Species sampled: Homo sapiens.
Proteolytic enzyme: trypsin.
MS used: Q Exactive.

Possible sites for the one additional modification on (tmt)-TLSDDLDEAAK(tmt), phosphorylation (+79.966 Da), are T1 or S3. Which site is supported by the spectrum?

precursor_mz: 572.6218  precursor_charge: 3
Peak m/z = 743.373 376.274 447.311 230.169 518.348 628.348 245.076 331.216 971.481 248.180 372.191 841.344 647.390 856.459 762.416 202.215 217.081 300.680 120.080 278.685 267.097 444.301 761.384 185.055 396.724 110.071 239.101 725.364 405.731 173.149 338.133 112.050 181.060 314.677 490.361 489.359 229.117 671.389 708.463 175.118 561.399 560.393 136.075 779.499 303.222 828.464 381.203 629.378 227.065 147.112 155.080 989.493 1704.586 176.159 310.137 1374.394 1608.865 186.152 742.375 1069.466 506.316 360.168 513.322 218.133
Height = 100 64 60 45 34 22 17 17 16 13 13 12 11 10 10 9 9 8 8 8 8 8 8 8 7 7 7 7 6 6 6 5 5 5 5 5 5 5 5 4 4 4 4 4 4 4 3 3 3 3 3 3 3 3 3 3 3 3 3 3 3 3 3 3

The site is S3: (tmt)-TLS(ph)DDLDEAAK(tmt). With the modification on S3 there is a fit to b(1) at 331.216 and b(2) at 444.301; with it on T1 there is not.

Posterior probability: 99%
Fragment ions:
217.081,int(DE-CO)
227.065,int(DE-H2O)
229.117,int(DL)
230.169,tag ion
245.076,int(DE)
303.222,a(1)
331.216,b(1)
376.274,y(1)
444.301,b(2)
447.311,y(2)
513.322,b(3)-H3PO4
518.348,y(3)
628.348,b(4)-H3PO4
629.378,y(4)-H2O
647.390,y(4)
743.373,b(5)-H3PO4
762.416,y(5)
841.344,b(5)
856.459,b(6)-H3PO4
971.481,b(7)-H3PO4
1069.466,b(7)